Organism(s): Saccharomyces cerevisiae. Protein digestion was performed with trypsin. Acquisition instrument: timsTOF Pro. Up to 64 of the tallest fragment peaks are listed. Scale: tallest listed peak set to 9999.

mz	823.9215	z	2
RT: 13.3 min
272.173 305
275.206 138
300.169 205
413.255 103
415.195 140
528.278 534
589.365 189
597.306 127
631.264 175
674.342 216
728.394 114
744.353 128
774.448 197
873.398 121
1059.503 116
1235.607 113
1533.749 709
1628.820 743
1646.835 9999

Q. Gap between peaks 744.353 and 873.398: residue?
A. The spacing comes out at 129.045. That corresponds to glutamate (E), residue mass 129.043.

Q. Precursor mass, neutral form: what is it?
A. The expression (m/z − 1.00728) × 2 evaluates to 1645.828 Da.

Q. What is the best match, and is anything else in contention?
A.
1) IWLDSEEGQNSIKK, 0.99

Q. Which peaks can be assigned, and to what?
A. 1646.84 -> prec | 1533.75 -> y13 | 528.28 -> b4 | 272.17 -> a2 | 674.34 -> y12++ | 300.17 -> b2 | 774.45 -> y7 | 589.37 -> y5 | 415.20 -> int(WLD) | 275.21 -> y2 | 744.35 -> b6 | 597.31 -> b5-H2O | 873.40 -> b7 | 413.26 -> b3

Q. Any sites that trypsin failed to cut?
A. The enzyme failed to cut after K13, giving a count of 1.

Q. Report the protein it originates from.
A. 3-hydroxy-3-methylglutaryl-coenzyme A reductase 2 (HMG2, P12684), residues 758 to 771.

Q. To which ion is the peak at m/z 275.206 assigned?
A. The ion y2 accounts for m/z 275.206: the last 2 residues (KK), charge 1+.